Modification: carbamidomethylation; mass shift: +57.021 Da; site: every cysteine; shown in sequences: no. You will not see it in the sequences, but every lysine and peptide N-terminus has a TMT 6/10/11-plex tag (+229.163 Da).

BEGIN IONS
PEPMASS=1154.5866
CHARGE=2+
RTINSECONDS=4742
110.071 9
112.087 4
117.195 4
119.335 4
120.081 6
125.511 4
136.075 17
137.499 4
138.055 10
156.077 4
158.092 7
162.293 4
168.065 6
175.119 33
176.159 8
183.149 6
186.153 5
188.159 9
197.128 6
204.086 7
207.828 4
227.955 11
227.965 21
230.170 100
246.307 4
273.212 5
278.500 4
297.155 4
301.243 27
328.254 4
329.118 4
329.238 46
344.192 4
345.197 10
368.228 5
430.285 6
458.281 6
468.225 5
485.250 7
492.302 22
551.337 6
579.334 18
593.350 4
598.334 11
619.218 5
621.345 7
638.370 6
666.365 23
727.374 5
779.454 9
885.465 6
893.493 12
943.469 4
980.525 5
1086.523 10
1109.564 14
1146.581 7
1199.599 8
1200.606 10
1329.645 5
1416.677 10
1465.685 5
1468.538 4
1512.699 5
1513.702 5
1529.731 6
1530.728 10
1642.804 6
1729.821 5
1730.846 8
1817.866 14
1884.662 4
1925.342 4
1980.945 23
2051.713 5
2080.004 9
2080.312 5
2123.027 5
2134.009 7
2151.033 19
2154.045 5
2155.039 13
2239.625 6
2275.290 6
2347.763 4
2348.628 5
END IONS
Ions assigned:
175.119 y(1)
485.250 y(3)
598.334 y(4)
727.374 y(5)
1086.523 y(9)
1199.599 y(10)
1529.731 y(13)
1642.804 y(14)
329.238 b(1)
492.302 b(2)
579.334 b(3)
666.365 b(4)
779.454 b(5)
893.493 b(6)
980.525 b(7)
1109.564 b(8)
158.092 y(1)-NH3
468.225 y(3)-NH3
1512.699 y(13)-NH3
301.243 a(1)
551.337 a(3)
638.370 a(4)
112.087 imm(R-NH3)
120.081 imm(F)
136.075 imm(Y)
230.170 tag ion
1200.606 y(10) 13C
1513.702 y(13)-NH3 13C
1530.728 y(13) 13C
Hits:
* VYSSLNSELGSSQEIFYR - 0.99
Bond coverage: 13 of 17; Protein match: Dolichyl-diphosphooligosaccharide--protein glycosyltransferase subunit 2 (OstDelta, Q7K110); Residues: 113-130; Order not shown by the fragments: G10-Q13, F16-Y17

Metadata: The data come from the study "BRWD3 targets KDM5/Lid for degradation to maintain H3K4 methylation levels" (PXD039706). Sample organism: Drosophila melanogaster. Sample conditions: material: embryos; time: 18-24 h after egg laying; extract: anti-HA immunoprecipitation; mixed conditions: BRWD3-HA IP and Oregon-R control IP, 3 replicates each. Digestion protease: trypsin. Peptides were fragmented with HCD and the spectra were recorded on Orbitrap Fusion.